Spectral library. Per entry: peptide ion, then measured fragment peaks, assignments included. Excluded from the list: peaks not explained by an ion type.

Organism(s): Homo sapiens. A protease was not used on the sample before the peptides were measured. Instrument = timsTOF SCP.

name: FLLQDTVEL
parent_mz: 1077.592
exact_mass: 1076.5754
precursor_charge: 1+
[242.153,18] <internal LQ>
[261.160,41] <b_2>
[327.131,23] <internal QDT-H2O>
[345.143,34] <internal QDT>
[357.181,27] <internal LQD>
[374.255,33] <b_3>
[444.214,20] <internal QDTV>
[458.227,27] <internal LQDT>
[470.264,18] <internal LLQD>
[502.303,36] <b_4>
[576.306,34] <y_5>
[600.309,21] <b_5-NH3>
[617.332,62] <b_5>
[686.339,100] <y_6-H2O>
[690.386,23] <a_6>
[700.368,92] <b_6-H2O>
[704.354,23] <y_6>
[718.382,71] <b_6>
[799.439,33] <b_7-H2O>
[817.445,38] <b_7>
Estimated probability: 0.99

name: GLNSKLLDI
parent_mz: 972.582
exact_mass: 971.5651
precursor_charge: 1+
[329.217,6] <internal SKL>
[330.179,10] <internal NSK>
[344.197,7] <a_4>
[354.180,10] <b_4-H2O>
[372.190,19] <b_4>
[443.263,10] <internal LNSK>
[470.298,3] <internal KLLD>
[473.301,4] <y_4>
[482.275,9] <b_5-H2O>
[483.260,25] <b_5-NH3>
[500.284,21] <b_5>
[585.374,13] <a_6>
[595.358,35] <b_6-H2O>
[601.392,21] <y_5>
[613.366,100] <b_6>
[688.431,9] <y_6>
[698.457,8] <a_7>
[708.447,6] <b_7-H2O>
[709.425,13] <b_7-NH3>
[726.453,49] <b_7>
[802.468,8] <y_7>
[824.455,10] <b_8-NH3>
[841.479,34] <b_8>
[954.564,5] <precursor-H2O>
Estimated probability: 0.99